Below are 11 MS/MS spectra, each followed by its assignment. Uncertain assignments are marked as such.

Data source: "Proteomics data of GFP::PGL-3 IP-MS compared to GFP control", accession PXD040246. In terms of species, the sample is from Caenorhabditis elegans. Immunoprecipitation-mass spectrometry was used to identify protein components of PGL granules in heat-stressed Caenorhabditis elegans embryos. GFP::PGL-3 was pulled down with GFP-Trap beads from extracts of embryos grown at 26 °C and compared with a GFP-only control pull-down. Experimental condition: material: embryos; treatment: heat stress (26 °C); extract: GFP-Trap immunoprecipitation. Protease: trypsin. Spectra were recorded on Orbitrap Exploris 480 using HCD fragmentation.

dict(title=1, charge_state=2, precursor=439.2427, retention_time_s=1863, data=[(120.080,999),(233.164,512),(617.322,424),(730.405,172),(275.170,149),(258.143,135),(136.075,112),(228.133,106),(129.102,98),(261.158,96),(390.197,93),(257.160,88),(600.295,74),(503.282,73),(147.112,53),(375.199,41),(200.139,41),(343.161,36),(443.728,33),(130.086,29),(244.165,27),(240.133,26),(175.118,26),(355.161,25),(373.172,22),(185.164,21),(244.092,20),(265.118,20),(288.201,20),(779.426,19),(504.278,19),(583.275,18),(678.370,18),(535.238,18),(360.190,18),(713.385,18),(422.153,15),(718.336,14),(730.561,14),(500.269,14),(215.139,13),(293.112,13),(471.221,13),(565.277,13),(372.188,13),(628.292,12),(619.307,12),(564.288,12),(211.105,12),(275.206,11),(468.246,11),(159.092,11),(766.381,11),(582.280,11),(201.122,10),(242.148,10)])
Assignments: 147.11 is y1; 275.17 is y2; 390.20 is y3; 503.28 is y4; 617.32 is y5; 730.41 is y6; 261.16 is b2; 375.20 is b3; 129.10 is y1-H2O; 130.09 is y1-NH3; 257.16 is y2-H2O; 258.14 is y2-NH3; 372.19 is y3-H2O; 373.17 is y3-NH3; 600.30 is y5-NH3; 713.39 is y6-NH3; 233.16 is a2; 200.14 is int. LN-CO; 228.13 is int. LN; 244.09 is int. DQ; 343.16 is int. NLD; 471.22 is int. NLDQ; 120.08 is immonium F
Rank 1: FLNLDQK (95%)
Explained intensity: 84%
Bond coverage: 6 of 6
Stretches of unproven order: none

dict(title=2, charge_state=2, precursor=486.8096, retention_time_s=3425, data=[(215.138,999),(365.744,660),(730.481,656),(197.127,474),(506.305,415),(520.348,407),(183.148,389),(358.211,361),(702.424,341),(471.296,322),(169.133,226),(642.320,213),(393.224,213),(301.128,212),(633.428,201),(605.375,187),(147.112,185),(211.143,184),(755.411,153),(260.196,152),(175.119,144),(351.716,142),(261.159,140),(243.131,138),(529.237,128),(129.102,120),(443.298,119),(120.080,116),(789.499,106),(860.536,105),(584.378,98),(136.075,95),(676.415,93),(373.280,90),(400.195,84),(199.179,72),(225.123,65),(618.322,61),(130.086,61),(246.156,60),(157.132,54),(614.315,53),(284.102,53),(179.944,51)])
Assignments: 147.11 is y1; 260.20 is y2; 373.28 is y3; 520.35 is y4; 633.43 is y5; 730.48 is y6; 365.74 is y6++; 243.13 is b2; 129.10 is y1-H2O; 130.09 is y1-NH3; 225.12 is b2-H2O; 215.14 is a2; 183.15 is int. LP-CO; 211.14 is int. LP; 261.16 is int. IF; 358.21 is int. PIF; 471.30 is int. LPIF; 584.38 is int. PIFII; 120.08 is immonium F
Rank 1: ELPIFIIK (98%)
Explained intensity: 58%
Bond coverage: 6 of 7
Stretches of unproven order: E1-L2

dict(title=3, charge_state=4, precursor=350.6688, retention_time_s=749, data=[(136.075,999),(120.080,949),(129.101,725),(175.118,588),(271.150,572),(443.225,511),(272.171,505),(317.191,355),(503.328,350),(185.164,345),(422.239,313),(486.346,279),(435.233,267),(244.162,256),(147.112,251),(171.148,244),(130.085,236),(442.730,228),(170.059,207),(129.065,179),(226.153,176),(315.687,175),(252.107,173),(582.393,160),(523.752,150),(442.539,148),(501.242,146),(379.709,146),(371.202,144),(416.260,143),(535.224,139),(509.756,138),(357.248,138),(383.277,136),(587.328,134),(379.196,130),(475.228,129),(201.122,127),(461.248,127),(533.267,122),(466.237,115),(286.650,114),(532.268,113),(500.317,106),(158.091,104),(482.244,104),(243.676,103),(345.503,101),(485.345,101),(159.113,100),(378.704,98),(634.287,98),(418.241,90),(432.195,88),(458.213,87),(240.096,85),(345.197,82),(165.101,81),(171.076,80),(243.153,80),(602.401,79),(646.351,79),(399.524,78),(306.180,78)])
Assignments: 175.12 is y1; 272.17 is y2; 435.23 is y3; 286.65 is y4++; 475.23 is y7++; 158.09 is a2; 136.08 is immonium Y
Rank 1: GQQHYVDHYPR (80%)

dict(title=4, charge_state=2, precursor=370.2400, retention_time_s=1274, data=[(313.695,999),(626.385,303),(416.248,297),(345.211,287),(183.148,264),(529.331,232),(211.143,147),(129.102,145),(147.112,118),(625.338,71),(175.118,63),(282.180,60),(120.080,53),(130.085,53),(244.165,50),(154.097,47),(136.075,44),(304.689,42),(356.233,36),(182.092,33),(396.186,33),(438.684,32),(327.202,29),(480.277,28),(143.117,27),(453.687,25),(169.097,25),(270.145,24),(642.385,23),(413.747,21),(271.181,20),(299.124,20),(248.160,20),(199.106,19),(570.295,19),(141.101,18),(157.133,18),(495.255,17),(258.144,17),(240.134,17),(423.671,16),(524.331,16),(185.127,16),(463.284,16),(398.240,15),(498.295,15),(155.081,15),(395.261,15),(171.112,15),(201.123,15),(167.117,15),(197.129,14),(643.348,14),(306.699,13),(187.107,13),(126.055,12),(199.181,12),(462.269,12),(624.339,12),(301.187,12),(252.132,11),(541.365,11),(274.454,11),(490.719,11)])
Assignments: 147.11 is y1; 248.16 is y2; 345.21 is y3; 416.25 is y4; 529.33 is y5; 626.39 is y6; 313.70 is y6++; 211.14 is b2; 395.26 is b4; 129.10 is y1-H2O; 130.09 is y1-NH3; 327.20 is y3-H2O; 398.24 is y4-H2O; 304.69 is y6-H2O++; 183.15 is a2; 141.10 is int. AP-CO; 157.13 is int. IA-CO; 169.10 is int. AP; 171.11 is int. PT-CO; 185.13 is int. IA; 199.11 is int. PT; 252.13 is int. APT-H2O; 270.15 is int. APT; 282.18 is int. PIA; 480.28 is int. PIAPT
Rank 1: LPIAPTK (98%)
Explained intensity: 78%
Bond coverage: 6 of 6
Stretches of unproven order: none

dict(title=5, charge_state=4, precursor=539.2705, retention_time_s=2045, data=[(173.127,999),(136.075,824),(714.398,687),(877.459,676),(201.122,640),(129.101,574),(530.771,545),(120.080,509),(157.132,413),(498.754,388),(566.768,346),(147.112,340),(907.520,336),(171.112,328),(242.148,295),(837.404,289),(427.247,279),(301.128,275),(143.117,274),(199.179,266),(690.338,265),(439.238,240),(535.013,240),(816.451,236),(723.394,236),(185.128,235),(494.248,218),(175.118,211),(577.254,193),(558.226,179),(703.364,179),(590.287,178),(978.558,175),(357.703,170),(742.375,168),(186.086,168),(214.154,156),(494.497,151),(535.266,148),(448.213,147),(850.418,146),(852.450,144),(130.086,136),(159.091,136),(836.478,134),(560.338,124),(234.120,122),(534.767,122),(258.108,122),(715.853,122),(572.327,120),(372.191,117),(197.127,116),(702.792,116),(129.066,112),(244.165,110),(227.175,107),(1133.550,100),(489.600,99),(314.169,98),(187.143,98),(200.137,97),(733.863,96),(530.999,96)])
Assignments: no assignments
Rank 1: unidentified

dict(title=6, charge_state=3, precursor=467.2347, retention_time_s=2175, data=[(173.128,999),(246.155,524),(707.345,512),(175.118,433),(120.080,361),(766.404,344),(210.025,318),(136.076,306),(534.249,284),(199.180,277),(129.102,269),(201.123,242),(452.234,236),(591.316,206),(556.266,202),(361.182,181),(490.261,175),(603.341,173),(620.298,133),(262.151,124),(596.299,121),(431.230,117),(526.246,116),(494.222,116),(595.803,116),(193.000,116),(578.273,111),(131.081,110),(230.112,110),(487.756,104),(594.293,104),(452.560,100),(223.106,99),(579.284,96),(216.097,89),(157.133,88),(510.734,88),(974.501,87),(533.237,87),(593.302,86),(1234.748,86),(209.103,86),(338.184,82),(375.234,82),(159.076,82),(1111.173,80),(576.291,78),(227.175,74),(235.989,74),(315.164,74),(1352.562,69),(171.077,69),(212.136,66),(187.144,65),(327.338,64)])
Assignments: no assignments
Rank 1: no peptide assigned

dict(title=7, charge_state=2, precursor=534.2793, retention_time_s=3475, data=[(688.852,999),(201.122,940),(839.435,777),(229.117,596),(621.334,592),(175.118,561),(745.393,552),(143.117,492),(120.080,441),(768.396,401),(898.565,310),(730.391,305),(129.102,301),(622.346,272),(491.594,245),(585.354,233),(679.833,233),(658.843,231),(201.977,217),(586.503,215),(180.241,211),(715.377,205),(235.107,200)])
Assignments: no assignments
Rank 1: unassigned

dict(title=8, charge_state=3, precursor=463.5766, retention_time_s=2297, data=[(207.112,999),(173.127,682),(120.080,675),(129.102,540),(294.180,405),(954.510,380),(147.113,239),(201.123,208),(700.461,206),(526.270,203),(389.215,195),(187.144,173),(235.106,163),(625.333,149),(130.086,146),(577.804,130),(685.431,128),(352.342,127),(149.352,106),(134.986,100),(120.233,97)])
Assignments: 147.11 is y1; 389.22 is y4; 526.27 is y5; 625.33 is y6; 954.51 is y9; 577.80 is y11++; 235.11 is b2; 129.10 is y1-H2O; 130.09 is y1-NH3; 207.11 is a2; 173.13 is int. TV-CO; 201.12 is int. TV; 120.08 is immonium F
Rank 1: SFTVESLVHGANK (98%)
Explained intensity: 78%
Bond coverage: 6 of 12
Stretches of unproven order: S1-F2, T3-V4, E5-L7, G10-N12

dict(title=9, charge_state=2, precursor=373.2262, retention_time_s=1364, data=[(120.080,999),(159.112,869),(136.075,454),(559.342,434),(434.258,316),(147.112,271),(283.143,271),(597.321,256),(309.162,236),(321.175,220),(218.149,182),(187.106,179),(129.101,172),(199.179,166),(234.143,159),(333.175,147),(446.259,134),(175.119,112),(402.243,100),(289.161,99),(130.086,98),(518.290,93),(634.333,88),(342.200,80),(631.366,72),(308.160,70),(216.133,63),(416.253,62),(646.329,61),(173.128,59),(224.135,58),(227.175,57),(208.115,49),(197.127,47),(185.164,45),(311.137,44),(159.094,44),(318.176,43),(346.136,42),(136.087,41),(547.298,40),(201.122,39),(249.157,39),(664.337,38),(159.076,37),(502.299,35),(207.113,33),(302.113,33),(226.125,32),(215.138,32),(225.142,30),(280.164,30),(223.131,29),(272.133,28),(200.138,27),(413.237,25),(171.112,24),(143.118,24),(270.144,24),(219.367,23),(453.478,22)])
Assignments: 147.11 is y1; 218.15 is y2; 333.18 is y3; 446.26 is y4; 559.34 is y5; 187.11 is b2; 129.10 is y1-H2O; 130.09 is y1-NH3; 200.14 is y2-H2O; 201.12 is y2-NH3; 159.11 is a2; 342.20 is int. LLD; 413.24 is int. LLDA
Rank 1: SVLLDAK (85%)
Explained intensity: 35%
Bond coverage: 5 of 6
Stretches of unproven order: S1-V2

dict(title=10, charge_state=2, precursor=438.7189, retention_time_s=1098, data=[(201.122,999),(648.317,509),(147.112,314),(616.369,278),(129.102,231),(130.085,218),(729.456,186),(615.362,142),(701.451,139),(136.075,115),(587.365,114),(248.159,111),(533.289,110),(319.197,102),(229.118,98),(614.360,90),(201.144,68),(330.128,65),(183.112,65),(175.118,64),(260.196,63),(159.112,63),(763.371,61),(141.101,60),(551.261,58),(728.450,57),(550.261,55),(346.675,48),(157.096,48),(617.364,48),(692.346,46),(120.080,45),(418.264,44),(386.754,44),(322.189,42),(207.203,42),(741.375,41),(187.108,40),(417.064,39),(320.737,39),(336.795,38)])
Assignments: 147.11 is y1; 248.16 is y2; 319.20 is y3; 418.26 is y4; 533.29 is y5; 648.32 is y6; 229.12 is b2; 129.10 is y1-H2O; 130.09 is y1-NH3; 201.12 is a2; 330.13 is int. DDV
Rank 1: DLDDVATK (98%)
Explained intensity: 56%
Bond coverage: 6 of 7
Stretches of unproven order: D1-L2

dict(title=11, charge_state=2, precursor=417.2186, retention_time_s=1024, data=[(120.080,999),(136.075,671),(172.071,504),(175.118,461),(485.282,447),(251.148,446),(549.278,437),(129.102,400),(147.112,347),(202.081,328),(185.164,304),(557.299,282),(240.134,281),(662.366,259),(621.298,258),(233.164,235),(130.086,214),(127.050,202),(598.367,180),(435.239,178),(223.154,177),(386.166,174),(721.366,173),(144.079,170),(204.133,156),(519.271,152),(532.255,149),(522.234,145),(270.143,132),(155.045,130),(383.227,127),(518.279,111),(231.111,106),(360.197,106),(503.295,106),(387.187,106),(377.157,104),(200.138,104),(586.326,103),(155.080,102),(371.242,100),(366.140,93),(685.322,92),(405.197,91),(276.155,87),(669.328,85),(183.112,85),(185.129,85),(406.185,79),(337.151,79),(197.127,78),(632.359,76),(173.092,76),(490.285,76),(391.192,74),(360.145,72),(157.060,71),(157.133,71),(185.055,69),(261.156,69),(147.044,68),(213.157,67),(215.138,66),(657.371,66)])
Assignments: 175.12 is y1; 435.24 is y3; 549.28 is y4; 662.37 is y5; 172.07 is b2; 485.28 is y4-CH4SO; 532.26 is y4-NH3; 598.37 is y5-CH4SO; 155.05 is b2-NH3; 144.08 is a2
Rank 1: GNINLM[+15.9949]R (65%)